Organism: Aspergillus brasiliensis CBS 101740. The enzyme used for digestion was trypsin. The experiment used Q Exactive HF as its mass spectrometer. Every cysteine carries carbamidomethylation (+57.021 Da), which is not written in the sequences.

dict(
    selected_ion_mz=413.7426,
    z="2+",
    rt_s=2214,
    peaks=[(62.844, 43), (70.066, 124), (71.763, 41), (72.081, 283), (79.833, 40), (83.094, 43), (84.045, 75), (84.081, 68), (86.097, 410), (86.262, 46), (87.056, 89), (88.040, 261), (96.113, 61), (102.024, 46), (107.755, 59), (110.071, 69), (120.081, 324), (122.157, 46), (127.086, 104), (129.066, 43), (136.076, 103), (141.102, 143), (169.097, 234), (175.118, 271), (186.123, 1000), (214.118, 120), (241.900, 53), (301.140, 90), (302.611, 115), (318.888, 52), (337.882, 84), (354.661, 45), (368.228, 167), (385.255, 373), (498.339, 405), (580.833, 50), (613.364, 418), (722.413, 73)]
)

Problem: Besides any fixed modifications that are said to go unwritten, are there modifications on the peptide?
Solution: None.

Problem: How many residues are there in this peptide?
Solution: A total of 7 residues.

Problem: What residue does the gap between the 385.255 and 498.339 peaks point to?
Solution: A gap of 113.084 fits leucine or isoleucine (L/I), residue mass 113.084.

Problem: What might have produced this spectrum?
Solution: NVDIPLR (high)

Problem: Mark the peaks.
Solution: 70.066 is imm. P, 72.081 is imm. V, 86.097 is imm. L/I, 87.056 is a1, 88.040 is imm. D, 175.118 is y1, 186.123 is a2, 214.118 is b2, 368.228 is y3-NH3, 385.255 is y3, 498.339 is y4, 613.364 is y5

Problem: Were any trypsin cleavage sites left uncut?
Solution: Zero missed sites.

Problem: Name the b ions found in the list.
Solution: b2.

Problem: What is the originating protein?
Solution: Xaa-Pro dipeptidyl-peptidase C-terminal domain-containing protein (ASPBRDRAFT_39116, A0A1L9UYB3), residues 21 to 27.

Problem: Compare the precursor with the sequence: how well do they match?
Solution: Theoretical m/z 413.7427; mass error -0.2 ppm.